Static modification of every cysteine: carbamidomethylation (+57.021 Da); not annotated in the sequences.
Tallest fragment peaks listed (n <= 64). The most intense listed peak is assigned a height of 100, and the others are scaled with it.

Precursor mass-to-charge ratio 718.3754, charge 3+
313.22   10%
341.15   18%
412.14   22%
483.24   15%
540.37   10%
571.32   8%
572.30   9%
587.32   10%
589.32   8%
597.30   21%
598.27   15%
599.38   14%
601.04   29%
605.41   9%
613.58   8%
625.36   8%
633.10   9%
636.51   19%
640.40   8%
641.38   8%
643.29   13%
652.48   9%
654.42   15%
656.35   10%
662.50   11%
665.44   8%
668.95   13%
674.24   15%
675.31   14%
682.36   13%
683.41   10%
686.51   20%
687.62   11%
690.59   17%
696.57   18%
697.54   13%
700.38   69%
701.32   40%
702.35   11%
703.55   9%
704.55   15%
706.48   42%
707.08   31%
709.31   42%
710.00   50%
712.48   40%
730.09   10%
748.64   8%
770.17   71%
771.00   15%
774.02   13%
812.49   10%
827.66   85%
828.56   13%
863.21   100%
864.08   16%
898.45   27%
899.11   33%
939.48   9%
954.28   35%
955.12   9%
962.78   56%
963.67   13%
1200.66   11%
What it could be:
1. QTGAAADIPQPAVRHQGPEPL, 90%
Molecular formula: C93H149N29O30; Precursor mass error: +0.9 ppm; Explained intensity: 38%; Backbone bonds with an ion: 6 of 20; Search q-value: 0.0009
Peak assignments:
  412.14 b5-NH3
  483.24 b6-NH3
  587.32 a7
  597.30 b7-H2O
  601.04 y11(2+)
  640.40 y6
  712.48 precursor-H2O(3+)
  748.64 b15-H2O(2+)
  770.17 y14(2+)
  812.49 b16-H2O(2+)
  827.66 y15(2+)
  863.21 y16(2+)
  898.45 y17(2+) or b18(2+)
  962.78 y19(2+)
  1200.66 y11

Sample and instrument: Experimental condition: run type: standard; material: synthetic tryptic peptide pool. The peptide ions were fragmented by CID; the mass spectrometer was Orbitrap Fusion ETD. Expect fragment mass errors of up to 0.5 m/z. Origin: chemical peptide synthesis.